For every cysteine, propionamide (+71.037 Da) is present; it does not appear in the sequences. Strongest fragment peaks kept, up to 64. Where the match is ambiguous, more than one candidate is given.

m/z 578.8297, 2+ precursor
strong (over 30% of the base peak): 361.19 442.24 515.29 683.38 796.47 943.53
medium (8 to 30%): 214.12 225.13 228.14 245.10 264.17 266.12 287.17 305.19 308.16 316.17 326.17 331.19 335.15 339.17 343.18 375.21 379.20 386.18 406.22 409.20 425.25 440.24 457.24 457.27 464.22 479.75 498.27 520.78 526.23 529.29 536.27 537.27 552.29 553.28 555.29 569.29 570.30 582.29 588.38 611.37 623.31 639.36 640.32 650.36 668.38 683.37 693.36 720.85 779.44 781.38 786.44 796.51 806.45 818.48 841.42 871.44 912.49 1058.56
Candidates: {"VNFLLQHSAK": "99%"}
PTMs: none | Molecular formula: C53H85N15O14 | Error: +4.2 ppm | Observed mass: 1155.645 Da | Order not fixed by the main ion series: S8-K10
Peak identities:
y3	305.19
y4	442.24
y5	570.30
y6	683.38
y7	796.47
y8	943.53
y9(2+)	529.29
b2	214.12
b3	361.19
y3-18	287.17
y5-18	552.29
y5-17	553.28
y7-17	779.44
y9-17(2+)	520.78
b3-18	343.18
b4-17	457.24
QH internal	266.12

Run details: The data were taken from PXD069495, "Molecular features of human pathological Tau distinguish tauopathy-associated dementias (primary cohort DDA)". Derived from Homo sapiens. The sample: material: cerebral cortex; clinical group: Alzheimer disease; extract: sarkosyl-insoluble fraction. Cleavage enzyme: trypsin. The measurements were made on timsTOF Pro.